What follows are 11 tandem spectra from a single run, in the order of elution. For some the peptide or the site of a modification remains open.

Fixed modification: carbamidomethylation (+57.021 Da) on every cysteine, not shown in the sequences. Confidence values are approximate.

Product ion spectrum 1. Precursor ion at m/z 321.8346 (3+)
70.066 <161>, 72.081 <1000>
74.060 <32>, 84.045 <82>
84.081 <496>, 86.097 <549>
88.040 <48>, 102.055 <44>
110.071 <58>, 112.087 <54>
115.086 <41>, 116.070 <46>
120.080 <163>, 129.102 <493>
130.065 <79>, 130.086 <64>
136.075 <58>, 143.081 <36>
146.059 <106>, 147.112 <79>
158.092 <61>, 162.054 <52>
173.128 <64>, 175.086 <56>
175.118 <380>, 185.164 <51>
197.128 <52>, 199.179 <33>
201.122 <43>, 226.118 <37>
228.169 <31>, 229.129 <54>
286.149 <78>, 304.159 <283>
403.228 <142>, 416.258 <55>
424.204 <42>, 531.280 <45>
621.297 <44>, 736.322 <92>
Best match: VKDW(diox)VER
Match probability: 90%
Protein's organism: Mus musculus
Fragment matches:
| m/z | ion |
|---|---|
| 72.081 | imm. V |
| 84.081 | imm. K-NH3 |
| 175.118 | y1+ |
| 304.159 | y2+ |
| 403.228 | y3+ |
| 736.322 | y5+ |
| 84.045 | imm. E-H2O |
| 286.149 | y2-H2O+ |
| 158.092 | y1-NH3+ |
| 112.087 | imm. R-NH3 |
| 88.040 | imm. D |
| 621.297 | y4+ |
| 102.055 | imm. E |
| 424.204 | y6-NH3++ |
| 228.169 | b2+ |

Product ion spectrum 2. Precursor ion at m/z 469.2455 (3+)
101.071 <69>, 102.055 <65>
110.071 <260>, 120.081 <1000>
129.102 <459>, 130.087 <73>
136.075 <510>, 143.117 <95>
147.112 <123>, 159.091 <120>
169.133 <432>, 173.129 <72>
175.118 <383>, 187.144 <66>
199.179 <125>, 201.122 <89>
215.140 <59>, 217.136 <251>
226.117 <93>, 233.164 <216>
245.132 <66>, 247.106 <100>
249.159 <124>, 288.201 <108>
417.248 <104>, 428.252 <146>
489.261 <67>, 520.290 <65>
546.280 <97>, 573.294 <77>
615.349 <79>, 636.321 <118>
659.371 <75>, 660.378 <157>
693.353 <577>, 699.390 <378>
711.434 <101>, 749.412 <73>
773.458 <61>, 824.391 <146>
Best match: FLDSDKPQWLR as its M+1 isotope
Match probability: 40%
Fragment matches:
| m/z | ion |
|---|---|
| 120.081 | imm. F |
| 175.118 | y1+ |
| 699.390 | y5+ |
| 233.164 | a2+ |
| 159.091 | imm. W |
| 288.201 | y2+ |
| 101.071 | imm. Q |

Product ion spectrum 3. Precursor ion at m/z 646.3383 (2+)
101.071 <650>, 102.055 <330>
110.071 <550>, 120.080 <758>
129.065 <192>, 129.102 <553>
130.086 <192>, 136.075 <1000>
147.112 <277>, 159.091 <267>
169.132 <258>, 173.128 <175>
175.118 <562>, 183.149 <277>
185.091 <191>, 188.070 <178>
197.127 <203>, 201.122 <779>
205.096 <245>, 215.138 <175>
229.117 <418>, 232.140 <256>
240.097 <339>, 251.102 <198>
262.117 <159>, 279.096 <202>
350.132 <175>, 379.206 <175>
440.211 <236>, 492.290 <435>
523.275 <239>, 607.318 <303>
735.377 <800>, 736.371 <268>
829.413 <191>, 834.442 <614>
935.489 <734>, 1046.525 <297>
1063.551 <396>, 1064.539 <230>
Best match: VQ(deam)QTVQDLFGR
Match probability: 98%
Protein's organism: Mus musculus
Fragment matches:
| m/z | ion |
|---|---|
| 735.377 | y6+ |
| 201.122 | a2+ |
| 120.080 | imm. F |
| 935.489 | y8+ |
| 101.071 | imm. Q |
| 834.442 | y7+ |
| 175.118 | y1+ |
| 492.290 | y4+ |
| 229.117 | b2+ |
| 1063.551 | y9+ |
| 607.318 | y5+ |
| 1046.525 | y9-NH3+ |
| 232.140 | y2+ |
| 205.096 | internal FG |
| 523.275 | y9-H2O++ |
| 440.211 | b4-H2O+ |
| 379.206 | y3+ |

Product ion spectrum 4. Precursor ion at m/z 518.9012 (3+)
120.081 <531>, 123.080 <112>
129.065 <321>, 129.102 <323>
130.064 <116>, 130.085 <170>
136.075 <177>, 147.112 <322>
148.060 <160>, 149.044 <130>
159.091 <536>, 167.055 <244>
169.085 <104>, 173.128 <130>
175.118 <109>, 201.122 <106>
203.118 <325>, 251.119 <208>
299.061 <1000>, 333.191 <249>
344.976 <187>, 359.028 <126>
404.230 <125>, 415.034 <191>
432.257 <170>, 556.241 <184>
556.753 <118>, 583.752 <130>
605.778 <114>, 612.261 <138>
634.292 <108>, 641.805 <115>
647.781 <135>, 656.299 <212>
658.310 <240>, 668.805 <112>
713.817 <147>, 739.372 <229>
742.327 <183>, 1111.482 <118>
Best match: AGDTVGEGDLLVELE with a calcium ion in place of two protons (+37.947 Da) (unlocalised)
Match probability: 40%
Fragment matches:
| m/z | ion |
|---|---|
| 129.065 | b2+ |
| 148.060 | y1+ |
| 612.261 | b7-H2O+ |
| 1111.482 | y10+ |

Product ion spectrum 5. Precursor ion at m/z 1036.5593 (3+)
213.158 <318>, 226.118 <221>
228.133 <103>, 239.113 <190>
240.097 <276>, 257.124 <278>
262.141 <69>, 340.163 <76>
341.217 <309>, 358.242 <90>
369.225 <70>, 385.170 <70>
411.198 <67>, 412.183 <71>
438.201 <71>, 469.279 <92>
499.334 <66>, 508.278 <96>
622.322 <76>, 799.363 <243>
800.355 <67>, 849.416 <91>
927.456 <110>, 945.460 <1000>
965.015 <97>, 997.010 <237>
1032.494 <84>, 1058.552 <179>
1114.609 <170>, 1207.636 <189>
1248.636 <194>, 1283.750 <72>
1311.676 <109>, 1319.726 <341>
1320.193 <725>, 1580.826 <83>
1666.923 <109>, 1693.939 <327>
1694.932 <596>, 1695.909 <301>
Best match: LVQQPQN(deam)ASTFINRPALGILPPENFVDK
Match probability: 70%
Other candidates: LVQQPQ(deam)NASTFINRPALGILPPENFVDK [5%]
Fragment matches (best match):
| m/z | ion |
|---|---|
| 945.460 | y8+ |
| 1320.193 | y24++ |
| 213.158 | b2+ |
| 341.217 | b3+ |
| 1695.909 | b15+ |
| 257.124 | internal QQ |
| 226.118 | internal QP |
| 1207.636 | y22++ |
| 1058.552 | y9+ |
| 1114.609 | y20++ |
| 927.456 | y8-H2O+ |
| 1311.676 | b12-NH3+ |
| 228.133 | internal VQ |
| 508.278 | y4+ |
| 469.279 | b4+ |
| 1580.826 | b14-H2O+ |
| 622.322 | y5+ |
| 412.183 | internal PQN(deam)A |
| 438.201 | internal PPEN |
| 262.141 | y2+ |

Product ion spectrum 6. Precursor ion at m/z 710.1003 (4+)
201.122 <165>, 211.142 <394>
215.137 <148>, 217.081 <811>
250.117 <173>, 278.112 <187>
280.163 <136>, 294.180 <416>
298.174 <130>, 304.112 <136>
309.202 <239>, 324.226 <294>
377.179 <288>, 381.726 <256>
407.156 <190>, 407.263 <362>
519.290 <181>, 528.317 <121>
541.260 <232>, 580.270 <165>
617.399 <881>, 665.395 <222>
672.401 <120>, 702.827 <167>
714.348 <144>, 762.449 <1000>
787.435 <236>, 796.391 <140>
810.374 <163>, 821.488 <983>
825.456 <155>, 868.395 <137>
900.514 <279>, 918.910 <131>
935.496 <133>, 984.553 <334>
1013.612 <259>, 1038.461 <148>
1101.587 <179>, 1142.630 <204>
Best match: TDSPISSLHEAHEFSNTYGFPIIFK
Match probability: 90%
Protein's organism: Mus musculus
Fragment matches:
| m/z | ion |
|---|---|
| 821.488 | y7+ |
| 617.399 | y5+ |
| 217.081 | b2+ |
| 294.180 | y2+ |
| 211.142 | internal PI |
| 407.263 | y3+ |
| 984.553 | y8+ |
| 324.226 | internal PII |
| 309.202 | y5++ |
| 201.122 | internal IS |
| 280.163 | internal SPI-H2O |
| 304.112 | b3+ |
| 918.910 | b17-NH3++ |
| 298.174 | internal SPI |

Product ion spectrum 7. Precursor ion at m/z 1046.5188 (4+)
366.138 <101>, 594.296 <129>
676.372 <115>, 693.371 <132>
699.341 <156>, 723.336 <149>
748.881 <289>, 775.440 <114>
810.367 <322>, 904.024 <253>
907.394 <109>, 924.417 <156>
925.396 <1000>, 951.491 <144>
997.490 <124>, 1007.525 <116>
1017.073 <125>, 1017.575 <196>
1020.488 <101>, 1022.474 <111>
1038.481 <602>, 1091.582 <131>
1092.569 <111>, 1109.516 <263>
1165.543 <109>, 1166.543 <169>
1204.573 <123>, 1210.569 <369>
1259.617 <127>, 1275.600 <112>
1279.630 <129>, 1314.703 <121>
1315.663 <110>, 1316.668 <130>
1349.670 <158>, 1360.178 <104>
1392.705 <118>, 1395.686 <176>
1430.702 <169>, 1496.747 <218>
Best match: AALPSHVVTMLDNFPTNLHPM(ox)SQLSAAITALN(deam)SESNFAR
Match probability: 90%
Protein's organism: Mus musculus
Fragment matches:
| m/z | ion |
|---|---|
| 925.396 | y8+ |
| 1038.481 | y9+ |
| 1210.569 | y11+ |
| 810.367 | y7+ |
| 748.881 | b14++ |
| 1109.516 | y10+ |
| 1496.747 | b14+ |
| 1430.702 | b27++ |
| 1349.670 | b13+ |
| 723.336 | y6+ |
| 594.296 | y5+ |
| 1259.617 | b23++ |
| 1007.525 | b10+ |
| 676.372 | b7+ |
| 775.440 | b8+ |
| 907.394 | y8-H2O+ |

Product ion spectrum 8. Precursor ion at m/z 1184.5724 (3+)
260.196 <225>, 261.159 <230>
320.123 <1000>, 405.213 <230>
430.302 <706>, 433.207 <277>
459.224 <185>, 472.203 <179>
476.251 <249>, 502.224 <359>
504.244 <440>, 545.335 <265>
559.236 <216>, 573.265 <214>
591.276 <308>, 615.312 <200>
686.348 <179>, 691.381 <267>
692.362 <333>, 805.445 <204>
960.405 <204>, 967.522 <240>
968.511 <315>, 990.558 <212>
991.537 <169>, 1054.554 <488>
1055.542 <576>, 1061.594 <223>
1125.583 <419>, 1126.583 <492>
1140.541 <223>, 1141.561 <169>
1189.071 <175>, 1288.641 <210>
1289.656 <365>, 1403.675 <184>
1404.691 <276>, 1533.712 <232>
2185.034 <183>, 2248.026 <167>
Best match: GDFLASLENDIKPAFGTNQEDYASYIM(ox)N(deam)GIIK
Match probability: 98%
Protein's organism: Mus musculus
Fragment matches:
| m/z | ion |
|---|---|
| 320.123 | b3+ |
| 430.302 | y4+ |
| 1055.542 | y9+ |
| 1126.583 | y10+ |
| 504.244 | b5+ |
| 692.362 | y6+ |
| 968.511 | y8+ |
| 591.276 | b6+ |
| 433.207 | b4+ |
| 476.251 | a5+ |
| 1533.712 | y13+ |
| 261.159 | internal FL |
| 405.213 | a4+ |
| 260.196 | y2+ |
| 573.265 | b6-H2O+ |
| 805.445 | y7+ |
| 2185.034 | y20-CH4SO+ |
| 472.203 | internal LEND |
| 686.348 | b7-H2O+ |
| 1189.071 | y21++ |
| 991.537 | y9-CH4SO+ |

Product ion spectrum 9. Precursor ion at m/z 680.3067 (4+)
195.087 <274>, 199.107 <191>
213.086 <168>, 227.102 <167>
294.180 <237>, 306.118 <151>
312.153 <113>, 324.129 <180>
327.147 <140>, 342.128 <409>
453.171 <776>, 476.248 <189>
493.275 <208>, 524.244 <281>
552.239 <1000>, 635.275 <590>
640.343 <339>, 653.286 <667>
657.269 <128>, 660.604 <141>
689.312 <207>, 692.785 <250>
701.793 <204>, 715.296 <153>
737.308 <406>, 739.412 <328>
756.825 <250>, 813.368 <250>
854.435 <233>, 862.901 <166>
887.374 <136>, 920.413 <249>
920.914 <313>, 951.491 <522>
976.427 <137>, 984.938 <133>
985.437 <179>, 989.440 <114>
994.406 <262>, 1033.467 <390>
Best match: unknown

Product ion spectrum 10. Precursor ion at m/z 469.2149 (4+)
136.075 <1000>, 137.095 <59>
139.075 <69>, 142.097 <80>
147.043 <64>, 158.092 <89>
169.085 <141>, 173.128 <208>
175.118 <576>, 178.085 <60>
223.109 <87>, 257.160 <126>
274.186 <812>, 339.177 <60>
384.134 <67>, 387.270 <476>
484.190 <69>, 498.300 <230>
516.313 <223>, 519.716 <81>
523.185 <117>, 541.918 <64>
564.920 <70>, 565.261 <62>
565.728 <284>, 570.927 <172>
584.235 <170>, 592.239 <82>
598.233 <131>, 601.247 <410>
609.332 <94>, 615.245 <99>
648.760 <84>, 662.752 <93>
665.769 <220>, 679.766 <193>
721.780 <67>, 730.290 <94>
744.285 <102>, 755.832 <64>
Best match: YSLEYYMGLAEELVR plus a calcium ion in place of two protons (+37.947 Da), site not determined
Match probability: 40%
Fragment matches:
| m/z | ion |
|---|---|
| 136.075 | imm. Y |
| 274.186 | y2+ |
| 175.118 | y1+ |
| 387.270 | y3+ |
| 498.300 | y4-H2O+ |
| 516.313 | y4+ |
| 257.160 | y2-NH3+ |
| 158.092 | y1-NH3+ |
| 223.109 | a2+ |
| 755.832 | y12++ |

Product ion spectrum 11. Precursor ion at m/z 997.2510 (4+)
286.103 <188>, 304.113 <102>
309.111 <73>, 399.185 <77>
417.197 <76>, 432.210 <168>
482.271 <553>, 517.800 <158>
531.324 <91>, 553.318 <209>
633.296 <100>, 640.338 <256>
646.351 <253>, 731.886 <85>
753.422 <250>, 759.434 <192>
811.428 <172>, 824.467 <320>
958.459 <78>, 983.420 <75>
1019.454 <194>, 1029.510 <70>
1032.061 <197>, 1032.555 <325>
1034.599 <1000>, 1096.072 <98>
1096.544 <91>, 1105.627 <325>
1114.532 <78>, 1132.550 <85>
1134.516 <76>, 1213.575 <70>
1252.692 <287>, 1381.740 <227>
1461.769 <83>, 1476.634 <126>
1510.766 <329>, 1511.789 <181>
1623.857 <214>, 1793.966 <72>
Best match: TDSLTGEDSLLDCSLLSNPTAGLLEEFAPIALSAPTHK as its M+2 isotope
Match probability: 80%
Other candidates: TDSLTGEDSLLDCSLLSN(deam)PTAGLLEEFAPIALSAPTHK as its M+1 isotope [5%]
Protein's organism: Mus musculus
Fragment matches (best match):
| m/z | ion |
|---|---|
| 1034.599 | y10+ |
| 482.271 | y4+ |
| 1510.766 | y14+ |
| 1105.627 | y11+ |
| 1032.555 | y20++ 13C |
| 824.467 | y8+ |
| 1252.692 | y12+ |
| 640.338 | y6+ |
| 753.422 | y7+ |
| 1381.740 | y13+ |
| 1623.857 | y15+ |
| 553.318 | y5+ |
| 1032.061 | y20++ |
| 1019.454 | b10+ |
| 286.103 | b3-H2O+ |
| 517.800 | y10++ |
| 1476.634 | b14-H2O+ |
| 304.113 | b3+ |
| 1132.550 | b11+ |
| 1114.532 | b11-H2O+ |
| 399.185 | b4-H2O+ |
| 417.197 | b4+ |
| 1793.966 | y17+ |

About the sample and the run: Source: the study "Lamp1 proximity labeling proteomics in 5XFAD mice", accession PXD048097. The sample is from Mus musculus. Conditions of this sample: treatment: proximity labeling with Lamp1 bait. Protein cleavage by trypsin. The mass spectrometer used was Q Exactive, with HCD as the fragmentation method.